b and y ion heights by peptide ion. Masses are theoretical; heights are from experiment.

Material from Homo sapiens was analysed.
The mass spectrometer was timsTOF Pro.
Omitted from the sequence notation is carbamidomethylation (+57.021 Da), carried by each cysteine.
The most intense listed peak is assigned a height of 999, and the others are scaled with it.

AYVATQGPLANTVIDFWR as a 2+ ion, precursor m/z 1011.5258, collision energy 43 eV
(506.261, 999) [b5]
(334.176, 892) [b3]
(361.198, 685) [y2]
(1286.674, 677) [b13]
(508.267, 528) [y3]
(634.320, 512) [b6]
(405.213, 503) [b4]
(691.341, 495) [b7]
(235.108, 446) [b2]
(736.378, 405) [y5]
(1388.732, 363) [y12]
(936.494, 347) [y7]
(1050.537, 347) [y8]
(623.294, 339) [y4]
(1121.574, 305) [y9]
(972.515, 215) [b10]
(835.446, 198) [y6]
(901.478, 182) [b9]
(1331.711, 173) [y11]
(1516.791, 91) [y13]

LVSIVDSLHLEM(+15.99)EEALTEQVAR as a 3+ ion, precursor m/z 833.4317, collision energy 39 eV
(1143.568, 999) [y20++]
(841.919, 968) [b15++]
(602.326, 879) [y5]
(703.373, 842) [y6]
(887.495, 647) [y8]
(473.283, 609) [y4]
(213.160, 591) [b2]
(603.840, 578) [b11++]
(444.251, 553) [y8++]
(1292.615, 547) [y11]
(816.457, 490) [y7]
(246.156, 465) [y2]
(1145.580, 465) [y10]
(892.946, 440) [y15++]
(677.358, 402) [b12++]
(1043.510, 390) [y18++]
(806.400, 377) [b14++]
(836.404, 371) [y14++]
(948.985, 371) [b17++]
(1193.102, 364) [y21++]
(539.319, 358) [b10++]
(936.462, 352) [y16++]
(345.224, 333) [y3]
(573.293, 333) [y10++]
(1077.535, 327) [b19++]
(300.192, 320) [b3]
(714.403, 314) [b7]
(1611.793, 295) [b14]
(413.276, 289) [b4]
(741.879, 283) [b13++]
(512.344, 270) [b5]
(1100.052, 270) [y19++]
(1013.506, 207) [b18++]
(1077.630, 207) [b10]
(1421.658, 182) [y12]
(1353.708, 176) [b12]
(993.975, 151) [y17++]
(1482.751, 151) [b13]
(627.371, 138) [b6]
(1162.588, 132) [b21++]
(1016.537, 126) [y9]
(1671.801, 82) [y14]
(1206.673, 63) [b11]

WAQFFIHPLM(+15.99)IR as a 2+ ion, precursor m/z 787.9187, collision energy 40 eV
(645.375, 999) [y5]
(782.434, 828) [y6]
(680.319, 688) [b5]
(895.518, 527) [y7]
(258.124, 522) [b2]
(533.251, 477) [b4]
(386.182, 442) [b3]
(548.323, 442) [y4]
(930.462, 407) [b7]
(288.203, 402) [y2]
(1042.587, 301) [y8]
(1189.655, 251) [y9]
(435.238, 146) [y3]
(1388.751, 141) [y11]
(793.403, 125) [b6]
(1317.714, 50) [y10]

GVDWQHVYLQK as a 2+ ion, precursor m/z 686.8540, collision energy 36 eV
(723.321, 999) [b6]
(388.255, 988) [y3]
(787.446, 863) [y6]
(458.203, 795) [b4]
(1226.595, 704) [b10]
(915.505, 647) [y7]
(1101.584, 545) [y8]
(551.319, 534) [y4]
(272.124, 511) [b3]
(275.171, 465) [y2]
(586.262, 443) [b5]
(1098.537, 443) [b9]
(650.387, 409) [y5]
(822.389, 386) [b7]
(985.453, 227) [b8]

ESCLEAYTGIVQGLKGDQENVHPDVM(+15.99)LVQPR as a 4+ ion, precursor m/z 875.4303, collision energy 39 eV
(377.113, 999) [b3]
(499.299, 987) [y4]
(535.787, 823) [y9++]
(490.197, 705) [b4]
(1207.625, 681) [y10]
(775.393, 635) [y13++]
(839.422, 635) [y14++]
(604.316, 588) [y10++]
(1074.547, 588) [y19++]
(759.418, 564) [y6]
(989.494, 552) [y17++]
(911.438, 447) [b17++]
(1070.566, 447) [y9]
(1138.576, 400) [y20++]
(619.239, 329) [b5]
(853.340, 317) [b7]
(925.447, 306) [y16++]
(690.276, 282) [b6]
(612.383, 259) [y5]
(1046.036, 259) [y18++]
(858.487, 153) [y7]
(1420.737, 141) [y12]
(1408.641, 129) [b13]